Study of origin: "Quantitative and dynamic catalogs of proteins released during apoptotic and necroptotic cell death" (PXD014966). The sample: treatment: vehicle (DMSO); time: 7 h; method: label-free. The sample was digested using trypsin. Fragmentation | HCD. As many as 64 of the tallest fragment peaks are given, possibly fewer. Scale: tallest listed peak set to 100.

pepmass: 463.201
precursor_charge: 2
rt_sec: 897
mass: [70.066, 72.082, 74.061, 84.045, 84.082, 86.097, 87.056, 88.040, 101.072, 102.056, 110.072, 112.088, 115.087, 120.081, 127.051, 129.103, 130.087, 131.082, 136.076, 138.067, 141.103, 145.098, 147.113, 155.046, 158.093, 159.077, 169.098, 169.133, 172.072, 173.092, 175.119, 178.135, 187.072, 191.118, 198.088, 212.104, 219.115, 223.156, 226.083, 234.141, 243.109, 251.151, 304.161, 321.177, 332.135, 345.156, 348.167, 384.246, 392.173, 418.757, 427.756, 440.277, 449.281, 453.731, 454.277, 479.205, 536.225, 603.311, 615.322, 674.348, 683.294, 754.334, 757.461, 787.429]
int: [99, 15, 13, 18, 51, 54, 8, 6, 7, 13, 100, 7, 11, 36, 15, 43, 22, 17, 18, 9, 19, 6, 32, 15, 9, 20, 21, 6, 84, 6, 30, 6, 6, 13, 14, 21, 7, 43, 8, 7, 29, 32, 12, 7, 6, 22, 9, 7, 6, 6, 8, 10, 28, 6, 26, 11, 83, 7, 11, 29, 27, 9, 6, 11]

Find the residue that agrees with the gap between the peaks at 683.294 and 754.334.
Here the gap is 71.040, a match for alanine (A) with its residue mass of 71.037.

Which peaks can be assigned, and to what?
175.119 y1
392.173 y3
479.205 y4
536.225 y5
683.294 y6
754.334 y7
172.072 b2
243.109 b3
158.093 y1-NH3
155.046 b2-NH3
226.083 b3-NH3
87.056 Imm-N
112.088 Imm-R-NH3
120.081 Imm-F

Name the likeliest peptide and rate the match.
GNAFGSC(cam)GR [confident]

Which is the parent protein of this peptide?
Disintegrin and metalloproteinase domain-containing protein 15 (ADAM15, Q13444), residues 554 to 562.

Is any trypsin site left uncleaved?
None present.

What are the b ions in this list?
b2 and b3.